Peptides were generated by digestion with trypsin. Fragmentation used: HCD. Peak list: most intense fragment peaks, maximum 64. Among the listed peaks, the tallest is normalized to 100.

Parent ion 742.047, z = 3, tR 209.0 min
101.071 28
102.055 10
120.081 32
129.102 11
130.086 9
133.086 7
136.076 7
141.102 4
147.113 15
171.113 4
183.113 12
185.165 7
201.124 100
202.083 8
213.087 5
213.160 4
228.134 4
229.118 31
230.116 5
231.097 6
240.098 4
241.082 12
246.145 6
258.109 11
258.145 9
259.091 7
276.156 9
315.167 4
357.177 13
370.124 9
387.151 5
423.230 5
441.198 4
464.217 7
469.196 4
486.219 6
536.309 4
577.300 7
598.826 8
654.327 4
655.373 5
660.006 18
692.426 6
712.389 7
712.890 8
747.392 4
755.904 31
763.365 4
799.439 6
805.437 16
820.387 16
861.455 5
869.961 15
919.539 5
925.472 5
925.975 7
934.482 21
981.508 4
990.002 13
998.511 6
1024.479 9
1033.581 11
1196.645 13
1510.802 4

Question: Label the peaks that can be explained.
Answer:
ion	m/z
y(1)	147.113
y(2)	276.156
y(4)	536.309
y(7)	919.539
y(8)	1033.581
y(9)	1196.645
y(9)(2+)	598.826
y(10)(2+)	655.373
y(11)(2+)	712.389
y(12)	1510.802
y(12)(2+)	755.904
y(13)(2+)	805.437
y(14)(2+)	869.961
y(15)(2+)	934.482
y(16)(2+)	998.511
b(2)	229.118
b(3)	357.177
b(4)	486.219
y(1)-H2O	129.102
y(1)-NH3	130.086
y(2)-H2O	258.145
y(12)-NH3(2+)	747.392
y(14)-NH3(2+)	861.455
y(15)-H2O(2+)	925.472
y(15)-NH3(2+)	925.975
y(16)-NH3(2+)	990.002
b(4)-NH3	469.196
a(2)	201.124
internal-SN	202.083
internal-NL	228.134
internal-QE-CO	230.116
internal-EE-CO	231.097
internal-QE-H2O	240.098
internal-EE-H2O	241.082
internal-QE	258.109
internal-EE	259.091
internal-SNL	315.167
internal-QEE	387.151
imm. Q	101.071
imm. E	102.055
imm. F	120.081
imm. Y	136.076
y(11)(2+) 13C	712.890

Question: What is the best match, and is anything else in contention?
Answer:
1) DLQEEVSNLYNNIRLFEK	99%

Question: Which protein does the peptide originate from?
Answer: E3 UFM1-protein ligase 1 (UFL1, O94874), residues 539 to 556.

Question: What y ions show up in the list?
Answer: y1, y2, y4, y7, y8, y9, y10, y11, y12, y13, y14, y15 and y16.

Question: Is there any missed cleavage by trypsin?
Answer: 1 (after R14).

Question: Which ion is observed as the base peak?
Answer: You are looking at a(2) at m/z 201.124, which corresponds to the first 2 residues (DL), charge 1+, minus CO.